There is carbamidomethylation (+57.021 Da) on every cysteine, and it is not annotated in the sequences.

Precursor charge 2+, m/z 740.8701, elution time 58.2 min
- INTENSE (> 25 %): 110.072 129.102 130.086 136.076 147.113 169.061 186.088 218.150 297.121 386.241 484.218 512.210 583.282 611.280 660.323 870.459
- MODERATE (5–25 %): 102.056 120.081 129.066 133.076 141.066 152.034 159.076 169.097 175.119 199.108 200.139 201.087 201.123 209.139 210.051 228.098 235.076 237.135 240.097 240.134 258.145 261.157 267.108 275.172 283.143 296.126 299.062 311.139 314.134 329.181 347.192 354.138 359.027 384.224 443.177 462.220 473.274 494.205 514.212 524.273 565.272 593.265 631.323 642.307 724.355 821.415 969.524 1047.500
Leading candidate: GTSEHVPLPTDEAK, probability 99%
Molecular formula: C63H101N17O24; Precursor mass error: +3.4 ppm; Protein match: Sodium- and chloride-dependent betaine transporter (snf-3, G5EBN9); Protein's organism: Caenorhabditis elegans; Measured neutral mass: 1479.726 Da
Fragment matches: 102.056 is immonium E, 110.072 is immonium H, 129.102 is y1-18, 130.086 is y1-17, 141.066 is b2-18, 147.113 is y1, 159.076 is b2, 199.108 is internal PT, 200.139 is y2-18, 201.087 is internal EA, 201.123 is y2-17, 209.139 is internal HV-28, 218.150 is y2, 228.098 is b3-18, 237.135 is internal HV, 267.108 is internal EH, 296.126 is internal PTD-18, 314.134 is internal PTD, 329.181 is y3-18, 347.192 is y3, 354.138 is internal SEH, 443.177 is internal PTDE, 462.220 is y4, 484.218 is a5, 512.210 is b5, 514.212 is internal PTDEA, 524.273 is internal PLPTD, 583.282 is a6, 593.265 is b6-18, 611.280 is b6, 642.307 is y6-18, 660.323 is y6, 821.415 is b8, 870.459 is y8, 969.524 is y9

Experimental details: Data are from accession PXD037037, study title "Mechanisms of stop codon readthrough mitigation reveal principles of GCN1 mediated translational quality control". Organisms in this study: Caenorhabditis elegans and Homo sapiens. Worm lysates were used for GFP-Trap or UV-crosslinked biotinylated-probe mRNA pull-down. Bound proteins were digested on-bead with the iST kit (trypsin) and measured label-free on a Q Exactive HF. The sample was digested using trypsin. Acquisition details: instrument Q Exactive HF, fragmentation HCD.